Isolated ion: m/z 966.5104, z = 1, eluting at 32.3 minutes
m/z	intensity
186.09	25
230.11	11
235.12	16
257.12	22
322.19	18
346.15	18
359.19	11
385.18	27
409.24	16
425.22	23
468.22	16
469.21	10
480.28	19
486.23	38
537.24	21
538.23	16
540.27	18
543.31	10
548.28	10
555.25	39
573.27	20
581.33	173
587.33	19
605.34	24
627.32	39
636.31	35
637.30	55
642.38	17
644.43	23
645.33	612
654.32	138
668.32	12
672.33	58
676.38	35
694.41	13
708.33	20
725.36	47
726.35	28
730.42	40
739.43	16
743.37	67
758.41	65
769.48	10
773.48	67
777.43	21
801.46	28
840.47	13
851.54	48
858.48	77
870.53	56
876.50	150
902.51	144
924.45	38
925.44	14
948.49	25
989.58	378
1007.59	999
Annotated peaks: y5+ at 548.28, y6+ +P at 645.33, y7+ +I at 758.41, b3+ +HAI at 322.19, b7+ at 730.42, b8+ +A at 801.46, y6-CH4SO+ at 581.33, y6-H2O+ at 627.32, y7-CH4SO+ at 694.41, prec-CH4SO+ at 902.51, prec-H2O+ at 948.49, internal-PPTLA at 480.28
Top hit: HAIPPTLAM[Oxidation] (confidence 98%)
Mods: oxidation on M9; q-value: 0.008; From protein: CCR4-NOT transcription complex subunit 1 (CNOT1, A5YKK6); Precursor neutral mass: 965.503 Da

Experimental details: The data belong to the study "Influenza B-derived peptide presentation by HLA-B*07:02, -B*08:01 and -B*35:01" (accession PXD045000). The origin of the sample is Homo sapiens. The sample: strain: C1R.B*35:01; material: B-lymphoblastoid cells; genotype: transfected with HLA-B*35:01; treatment: uninfected; extract: HLA class I peptides immunopurified with W6/32 antibody; fraction: pool 7. The experiment did not involve protease digestion of the sample. The measurements were made on Q Exactive.